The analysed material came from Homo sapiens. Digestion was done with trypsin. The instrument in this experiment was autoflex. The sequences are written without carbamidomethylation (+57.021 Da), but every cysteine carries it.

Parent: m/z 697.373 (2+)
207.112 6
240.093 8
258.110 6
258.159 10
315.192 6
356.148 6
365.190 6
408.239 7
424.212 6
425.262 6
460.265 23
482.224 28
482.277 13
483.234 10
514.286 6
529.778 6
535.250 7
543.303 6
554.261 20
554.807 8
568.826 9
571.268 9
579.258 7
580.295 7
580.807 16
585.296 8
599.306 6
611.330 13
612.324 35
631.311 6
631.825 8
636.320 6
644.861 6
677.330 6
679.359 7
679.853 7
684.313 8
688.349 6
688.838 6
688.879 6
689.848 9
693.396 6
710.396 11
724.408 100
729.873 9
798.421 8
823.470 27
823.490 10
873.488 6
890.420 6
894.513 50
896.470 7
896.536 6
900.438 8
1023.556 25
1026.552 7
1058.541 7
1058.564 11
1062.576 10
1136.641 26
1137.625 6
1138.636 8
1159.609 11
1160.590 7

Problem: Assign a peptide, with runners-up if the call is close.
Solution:
  EQLEAVLEGHLR (prob. 99%)

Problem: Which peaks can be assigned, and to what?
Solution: b2-H2O+ (240.093) | b2+ (258.110) | y3-NH3+ (408.239) | y3+ (425.262) | b4-H2O+ (482.224) | y4+ (482.277) | y10++ (568.826) | b5+ (571.268) | y5+ (611.330) | y6+ (724.408) | y7+ (823.470) | y8+ (894.513) | y9+ (1023.556) | y10+ (1136.641)

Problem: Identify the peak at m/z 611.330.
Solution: You are looking at y5+ at m/z 611.330, which corresponds to the last 5 residues (EGHLR), charge 1+.

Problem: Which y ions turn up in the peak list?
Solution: y3, y4, y5, y6, y7, y8, y9 and y10.